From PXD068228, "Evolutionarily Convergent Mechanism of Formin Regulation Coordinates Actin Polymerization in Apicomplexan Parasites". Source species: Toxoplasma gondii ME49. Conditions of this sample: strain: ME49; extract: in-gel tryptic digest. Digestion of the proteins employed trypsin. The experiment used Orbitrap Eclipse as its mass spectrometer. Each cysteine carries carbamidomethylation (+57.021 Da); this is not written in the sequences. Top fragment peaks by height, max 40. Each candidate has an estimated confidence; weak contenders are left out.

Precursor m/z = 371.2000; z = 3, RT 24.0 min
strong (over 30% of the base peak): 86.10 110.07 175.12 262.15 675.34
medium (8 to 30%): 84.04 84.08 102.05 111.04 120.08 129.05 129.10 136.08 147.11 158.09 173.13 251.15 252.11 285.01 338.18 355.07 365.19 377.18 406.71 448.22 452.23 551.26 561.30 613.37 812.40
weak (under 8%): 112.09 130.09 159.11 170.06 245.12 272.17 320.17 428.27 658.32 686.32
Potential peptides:
1) VSLHNIADSR: 99%
Molecular formula: C46H78N16O16
Mass error: +0.0 ppm
Backbone bonds with an ion: 7 of 9
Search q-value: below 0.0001
Taxon: Toxoplasma gondii
Order not fixed by the main ion series: V1-L3
Interpreted peaks: 86.10 [L/I immonium], 110.07 [H immonium], 112.09 [R-NH3 immonium], 158.09 [y1-NH3], 159.11 [a2], 175.12 [y1], 245.12 [y2-NH3], 251.15 [int(LH)], 252.11 [int(HN)], 262.15 [y2], 320.17 [int(SLH-H2O)], 338.18 [int(SLH)], 365.19 [precursor-H2O^3], 377.18 [y3], 406.71 [y7^2], 448.22 [y4], 452.23 [int(SLHN)], 561.30 [y5], 675.34 [y6], 812.40 [y7]